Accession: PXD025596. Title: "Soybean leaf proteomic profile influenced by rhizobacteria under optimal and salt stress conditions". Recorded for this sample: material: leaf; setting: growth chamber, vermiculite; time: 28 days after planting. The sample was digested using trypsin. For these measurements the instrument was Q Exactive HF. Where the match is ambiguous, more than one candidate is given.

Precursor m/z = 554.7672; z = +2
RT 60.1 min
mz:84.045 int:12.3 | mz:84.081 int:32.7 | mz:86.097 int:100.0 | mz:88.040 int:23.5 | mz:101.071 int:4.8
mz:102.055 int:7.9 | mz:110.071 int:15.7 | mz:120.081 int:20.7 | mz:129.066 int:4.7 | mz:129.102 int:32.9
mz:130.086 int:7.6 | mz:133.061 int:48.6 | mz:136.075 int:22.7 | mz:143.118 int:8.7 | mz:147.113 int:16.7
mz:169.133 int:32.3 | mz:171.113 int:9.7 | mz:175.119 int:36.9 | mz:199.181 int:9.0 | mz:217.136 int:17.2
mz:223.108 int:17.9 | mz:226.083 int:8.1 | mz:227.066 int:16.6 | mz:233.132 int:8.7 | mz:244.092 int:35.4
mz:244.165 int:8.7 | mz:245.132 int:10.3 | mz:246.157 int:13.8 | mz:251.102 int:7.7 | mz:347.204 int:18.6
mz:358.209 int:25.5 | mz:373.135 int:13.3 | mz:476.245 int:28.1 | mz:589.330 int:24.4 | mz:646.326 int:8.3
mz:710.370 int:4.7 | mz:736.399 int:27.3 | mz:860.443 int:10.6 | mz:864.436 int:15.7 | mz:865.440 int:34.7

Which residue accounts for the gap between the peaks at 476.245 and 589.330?
The step is 113.085; leucine or isoleucine (L/I) has residue mass 113.084 and matches it.

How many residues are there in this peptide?
9 residues.

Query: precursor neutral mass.
In daltons, 1107.520, from (m/z − 1.00728) × 2.

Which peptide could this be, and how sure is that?
DQEFIEATR
Match confidence: near certain

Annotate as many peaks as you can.
Imm-E-H2O: 84.05
Imm-L/I: 86.10
a1: 88.04
Imm-Q: 101.07
Imm-E: 102.06
Imm-F: 120.08
y1: 175.12
b2-H2O: 226.08
b2-NH3: 227.07
b2: 244.09
y3: 347.20
b3: 373.14
y4: 476.25
y5: 589.33
y6: 736.40
y7: 865.44

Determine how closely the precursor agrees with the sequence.
The calculated value is m/z 554.7671, and the resulting error is +0.2 ppm.

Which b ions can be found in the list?
b2 and b3.

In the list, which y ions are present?
y1, y3, y4, y5, y6 and y7.